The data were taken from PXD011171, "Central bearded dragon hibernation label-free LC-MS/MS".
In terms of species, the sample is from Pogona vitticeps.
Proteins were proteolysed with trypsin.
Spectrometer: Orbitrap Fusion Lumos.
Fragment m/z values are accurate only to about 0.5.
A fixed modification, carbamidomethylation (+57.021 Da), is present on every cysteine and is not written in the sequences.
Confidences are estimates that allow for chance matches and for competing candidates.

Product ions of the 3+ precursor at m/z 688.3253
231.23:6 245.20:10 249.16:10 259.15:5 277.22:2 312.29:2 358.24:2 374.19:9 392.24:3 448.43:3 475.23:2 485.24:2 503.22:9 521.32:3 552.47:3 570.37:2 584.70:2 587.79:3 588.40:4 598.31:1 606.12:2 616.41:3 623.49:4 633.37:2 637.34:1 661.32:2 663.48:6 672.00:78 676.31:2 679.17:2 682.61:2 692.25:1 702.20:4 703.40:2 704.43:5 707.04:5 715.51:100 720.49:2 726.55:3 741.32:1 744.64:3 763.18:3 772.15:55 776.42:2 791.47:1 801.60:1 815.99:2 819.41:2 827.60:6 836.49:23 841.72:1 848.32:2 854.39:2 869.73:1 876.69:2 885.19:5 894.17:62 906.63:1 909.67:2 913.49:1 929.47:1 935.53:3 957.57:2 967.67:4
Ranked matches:
#1 EFDELSPAAQRDACLNAR (confident, 99%)
Modifications: only the fixed ones
Formula: C85H135N27O31S
Monoisotopic mass: 2061.9538 Da
Precursor error: +0.1 ppm
Protein: Calcium-transporting ATPase (ATP2A2, A0ABM5F2E0)
Protein positions: 656-673
Organism: Pogona vitticeps
Precursor neutral mass: 2061.954 Da
Peak assignments: 633.37 = y5, 704.43 = y6, 819.41 = y7, 587.79 = y10^2, 672.00 = y12^2, 715.51 = y13^2, 772.15 = y14^2, 836.49 = y15^2, 894.17 = y16^2, 967.67 = y17^2, 392.24 = b3, 521.32 = b4, 259.15 = b2-H2O, 374.19 = b3-H2O, 503.22 = b4-H2O, 249.16 = a2